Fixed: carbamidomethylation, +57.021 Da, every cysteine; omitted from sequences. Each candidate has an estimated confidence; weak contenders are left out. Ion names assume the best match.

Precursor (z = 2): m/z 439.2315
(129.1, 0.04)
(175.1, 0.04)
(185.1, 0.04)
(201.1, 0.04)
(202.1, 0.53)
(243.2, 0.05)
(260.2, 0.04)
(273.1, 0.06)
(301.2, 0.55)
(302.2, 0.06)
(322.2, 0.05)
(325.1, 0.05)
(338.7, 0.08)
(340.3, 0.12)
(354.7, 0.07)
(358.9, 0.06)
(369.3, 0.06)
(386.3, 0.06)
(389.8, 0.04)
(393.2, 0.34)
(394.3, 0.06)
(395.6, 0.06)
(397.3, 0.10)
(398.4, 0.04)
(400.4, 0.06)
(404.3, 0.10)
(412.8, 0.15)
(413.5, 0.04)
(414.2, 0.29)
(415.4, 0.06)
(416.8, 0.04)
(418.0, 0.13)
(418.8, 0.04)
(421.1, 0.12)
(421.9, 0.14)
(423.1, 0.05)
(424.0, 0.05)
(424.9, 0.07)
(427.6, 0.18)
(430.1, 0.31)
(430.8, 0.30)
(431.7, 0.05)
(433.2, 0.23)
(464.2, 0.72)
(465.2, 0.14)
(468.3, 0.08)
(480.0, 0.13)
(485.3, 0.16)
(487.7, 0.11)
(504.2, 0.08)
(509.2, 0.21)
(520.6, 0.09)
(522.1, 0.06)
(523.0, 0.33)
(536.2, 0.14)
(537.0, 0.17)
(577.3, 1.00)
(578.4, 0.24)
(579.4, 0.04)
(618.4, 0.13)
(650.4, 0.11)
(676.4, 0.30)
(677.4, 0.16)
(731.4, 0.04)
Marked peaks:
y5	577.3
y4	464.2
b3	301.2
b2	202.1
y3	393.2
parent-H2O²⁺	430.1
y6	676.4
b4	414.2
y5 iso1	578.4
b5	485.3
y6 iso1	677.4
y4 iso1	465.2
b4-NH3	397.3
b5-NH3	468.3
y6²⁺	338.7
a3	273.1
a4	386.3
y3 iso1	394.3
y2	322.2
y1	175.1
b2-NH3	185.1
Proposed peptides:
1) SNVLAAM(ox)R (firm)
Theoretical neutral mass: 876.4487 Da | Error: -0.3 ppm | Backbone bonds with an ion: 6 of 7 | Observed mass: 876.448 Da | Specificity: one end was not made by the enzyme | Residues whose order the peaks leave open: S1-N2

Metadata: This one is from Homo sapiens. The study asks whether cannabidiol (CBD) acts on autophagy in HIV-1 infected myeloid cells. Lysates of HIV-1 infected U1 monocytes and PMA-differentiated U1 macrophages were pulled down with biotinylated CBD or D-biotin control on streptavidin beads, washed at low (TNE50) or high (TNE300) salt, and bound proteins were identified by LC-MS/MS. Protease: trypsin. Run on Orbitrap Fusion, fragmented with CID. The fragment scans are low resolution (about ±0.5 m/z).